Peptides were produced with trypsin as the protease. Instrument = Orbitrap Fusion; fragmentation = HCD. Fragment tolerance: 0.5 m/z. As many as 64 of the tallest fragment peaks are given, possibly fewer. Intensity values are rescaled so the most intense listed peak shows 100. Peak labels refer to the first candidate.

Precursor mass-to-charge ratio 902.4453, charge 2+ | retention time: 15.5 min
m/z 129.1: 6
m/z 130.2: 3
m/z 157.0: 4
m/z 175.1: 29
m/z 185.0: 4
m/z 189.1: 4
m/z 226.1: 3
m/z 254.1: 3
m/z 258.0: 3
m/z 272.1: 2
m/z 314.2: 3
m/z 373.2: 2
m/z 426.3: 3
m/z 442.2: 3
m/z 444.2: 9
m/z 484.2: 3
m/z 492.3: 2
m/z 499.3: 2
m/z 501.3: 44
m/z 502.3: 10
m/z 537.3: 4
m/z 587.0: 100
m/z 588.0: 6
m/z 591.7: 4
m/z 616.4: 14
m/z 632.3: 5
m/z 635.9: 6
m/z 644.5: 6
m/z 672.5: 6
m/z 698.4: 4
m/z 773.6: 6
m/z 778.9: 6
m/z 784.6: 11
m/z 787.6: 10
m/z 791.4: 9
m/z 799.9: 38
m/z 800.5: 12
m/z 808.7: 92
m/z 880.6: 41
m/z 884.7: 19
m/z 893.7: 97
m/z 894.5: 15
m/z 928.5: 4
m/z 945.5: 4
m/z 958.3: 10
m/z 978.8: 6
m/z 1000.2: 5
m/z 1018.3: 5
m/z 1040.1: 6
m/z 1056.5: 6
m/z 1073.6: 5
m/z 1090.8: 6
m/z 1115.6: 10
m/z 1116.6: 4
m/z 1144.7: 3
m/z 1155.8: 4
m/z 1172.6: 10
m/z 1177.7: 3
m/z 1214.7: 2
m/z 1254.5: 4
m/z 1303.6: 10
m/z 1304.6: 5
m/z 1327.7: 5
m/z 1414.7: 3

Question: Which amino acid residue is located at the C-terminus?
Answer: Arginine (R)

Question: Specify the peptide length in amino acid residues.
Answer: Number of residues: 17.

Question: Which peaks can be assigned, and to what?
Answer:
175.1 y1 +R
501.3 y4 +AVR
616.4 y5 +D
945.5 y8 +VTE
1073.6 y9 +Q
537.3 y9^2
1172.6 y10 +V
587.0 y10^2
644.5 y11^2 +D
808.7 y15^2
189.1 b2 +ST
373.2 b4 +PS
632.3 b7 +SGD
958.3 b10 +VQV
1303.6 b13 +TED
314.2 y2-NH3
484.2 y4-NH3
928.5 y8-NH3
1056.5 y9-NH3
1327.7 y12-NH3
1414.7 y13-NH3
442.2 b5-H2O
499.3 b6-H2O
893.7 parent-H2O^2
502.3 y4+i
1304.6 b13+i

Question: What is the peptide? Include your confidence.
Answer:
1. STPSSGDVQVTEDAVRR 0.99

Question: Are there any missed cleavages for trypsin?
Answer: It contains 1, located after R16.

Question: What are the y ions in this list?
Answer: y1, y4, y5, y8, y9, y10, y11 and y15.

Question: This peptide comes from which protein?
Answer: General transcription factor IIF subunit 1 (Gtf2f1, Q3THK3), residues 436 to 452.